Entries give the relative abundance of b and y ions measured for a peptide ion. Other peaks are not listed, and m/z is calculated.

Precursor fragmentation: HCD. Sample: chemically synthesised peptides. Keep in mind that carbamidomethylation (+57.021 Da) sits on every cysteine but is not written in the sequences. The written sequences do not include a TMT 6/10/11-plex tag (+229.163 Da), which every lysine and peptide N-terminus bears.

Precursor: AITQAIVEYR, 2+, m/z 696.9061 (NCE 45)
175.119 86 y1
301.207 95 b1
338.182 100 y2
414.291 31 b2
467.225 4 y3
515.339 19 b3
566.293 5 y4
643.398 39 b4
679.377 3 y5
714.435 44 b5
750.414 4 y6
827.519 10 b6
878.473 3 y7
926.587 2 b7
979.521 4 y8
1092.605 2 y9

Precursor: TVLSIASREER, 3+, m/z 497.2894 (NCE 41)
175.119 81 y1
295.156 2 y4²⁺
304.162 69 y2
331.218 36 b1
338.672 4 y5²⁺
374.191 5 y6²⁺
430.286 88 b2
430.733 4 y7²⁺
433.204 17 y3
474.249 8 y8²⁺
529.332 13 b8²⁺
530.791 13 y9²⁺
543.370 77 b3
580.325 20 y10²⁺
589.305 1 y4
593.853 10 b9²⁺
630.402 100 b4
658.375 15 b10²⁺
676.337 3 y5
743.486 13 b5
747.374 7 y6
814.524 7 b6
860.458 4 y7
901.556 4 b7
947.490 10 y8
1060.575 6 y9
1159.643 4 y10

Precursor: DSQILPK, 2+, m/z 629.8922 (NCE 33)
345.197 29 b1
376.276 16 y1
432.229 11 b2
473.328 100 y2
560.288 40 b3
586.413 27 y3
673.372 44 b4
699.497 13 y4
786.456 64 b5
827.555 5 y5
914.587 12 y6

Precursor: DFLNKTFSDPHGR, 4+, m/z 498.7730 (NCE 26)
175.119 1 y1
185.103 5 y3²⁺
232.140 4 y2
233.630 82 y4²⁺
334.659 2 y6²⁺
345.197 1 b1
369.199 9 y3
408.193 1 y7²⁺
466.252 14 y4
492.266 8 b2
538.829 12 b5²⁺
589.353 13 b6²⁺
605.350 4 b3
637.346 1 y9²⁺
662.887 3 b7²⁺
668.311 9 y6
694.368 2 y10²⁺
706.403 2 b8²⁺
763.916 100 b9²⁺
815.379 3 y7
916.427 1 y8

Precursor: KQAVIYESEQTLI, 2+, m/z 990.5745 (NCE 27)
245.186 1 y2
346.234 2 y3
474.292 3 y4
581.373 4 b6²⁺
587.428 2 b1
645.895 13 b7²⁺
689.411 8 b8²⁺
715.487 1 b2
753.932 23 b9²⁺
786.524 2 b3
817.961 64 b10²⁺
868.485 100 b11²⁺
885.592 7 b4
925.027 49 b12²⁺
998.676 10 b5
1161.740 3 b6
1290.782 6 b7
1377.814 2 b8
1506.857 4 b9
1634.915 2 b10

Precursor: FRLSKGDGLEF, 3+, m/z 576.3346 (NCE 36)
166.086 100 y1
267.173 23 b2²⁺
574.371 8 b6²⁺
631.885 77 b7²⁺
660.395 77 b8²⁺
675.883 15 y10²⁺
716.937 46 b9²⁺
781.459 54 b10²⁺

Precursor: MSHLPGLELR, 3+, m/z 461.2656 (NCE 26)
175.119 20 y1
288.203 42 y2
293.154 92 b3²⁺
342.706 100 y6²⁺
349.696 7 b4²⁺
361.211 18 b1
399.248 2 y7²⁺
417.246 11 y3
426.734 3 b6²⁺
448.243 72 b2

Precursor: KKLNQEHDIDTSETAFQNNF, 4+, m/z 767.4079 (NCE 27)
166.086 4 y1
280.129 11 y2
394.172 11 y3
476.976 1 b6³⁺
522.231 5 y4
522.663 3 b7³⁺
561.005 17 b8³⁺
598.700 13 b9³⁺
637.042 23 b10³⁺
669.299 3 y5
670.724 13 b11³⁺
699.735 11 b12³⁺
714.961 4 b6²⁺
742.749 59 b13³⁺
776.432 88 b14³⁺
783.490 3 b7²⁺
800.111 100 b15³⁺
841.004 7 b8²⁺
849.134 25 b16³⁺
891.820 21 b17³⁺
897.546 4 b9²⁺
929.834 9 b18³⁺
955.059 7 b10²⁺
967.849 1 b19³⁺
1005.583 3 b11²⁺
1049.099 1 b12²⁺
1113.620 5 b13²⁺
1164.144 3 b14²⁺
1199.663 9 b15²⁺
1273.197 4 b16²⁺